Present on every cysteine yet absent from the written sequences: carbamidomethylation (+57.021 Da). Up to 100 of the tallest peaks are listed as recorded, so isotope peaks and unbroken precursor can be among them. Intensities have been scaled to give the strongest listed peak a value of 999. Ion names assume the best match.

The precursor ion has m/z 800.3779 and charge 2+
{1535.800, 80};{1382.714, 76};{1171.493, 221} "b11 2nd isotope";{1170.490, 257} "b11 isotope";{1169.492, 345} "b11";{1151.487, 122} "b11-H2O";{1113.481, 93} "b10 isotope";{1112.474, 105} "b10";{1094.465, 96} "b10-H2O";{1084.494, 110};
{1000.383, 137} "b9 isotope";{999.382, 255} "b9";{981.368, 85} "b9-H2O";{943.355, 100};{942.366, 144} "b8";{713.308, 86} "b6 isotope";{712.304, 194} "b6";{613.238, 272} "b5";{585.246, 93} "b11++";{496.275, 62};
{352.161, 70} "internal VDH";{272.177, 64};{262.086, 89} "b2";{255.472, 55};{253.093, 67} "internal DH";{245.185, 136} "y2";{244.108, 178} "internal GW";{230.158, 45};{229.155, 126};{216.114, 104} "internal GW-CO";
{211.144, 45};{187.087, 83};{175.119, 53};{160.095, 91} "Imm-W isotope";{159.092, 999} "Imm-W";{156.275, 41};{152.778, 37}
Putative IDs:
1. TCVDHVDDGLGWIL (confidence 0.99)
Chemical formula: C70H106N18O23S; Mass error: +0.8 ppm; Explained intensity: 81%; From protein: Endothelin-converting enzyme 1 (MMYC01_201511, A0A175WEE0); Residues: 424-437; Organism: Madurella mycetomatis; Neutral mass: 1598.741 Da; Termini: one end was not made by the enzyme; Residues the ladder does not order: T1-C2, V3-H5

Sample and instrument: organism=Madurella mycetomatis. Conditions of this sample: strain: MM55; material: mycelia; treatment: iron limitation; time: 7 days; medium: iron-deplete yeast nitrogen base with glucose and glutamine, pH 6.5; extract: SDS lysate, FASP tryptic digest. Cleavage enzyme: trypsin. Acquisition: HCD on Q Exactive.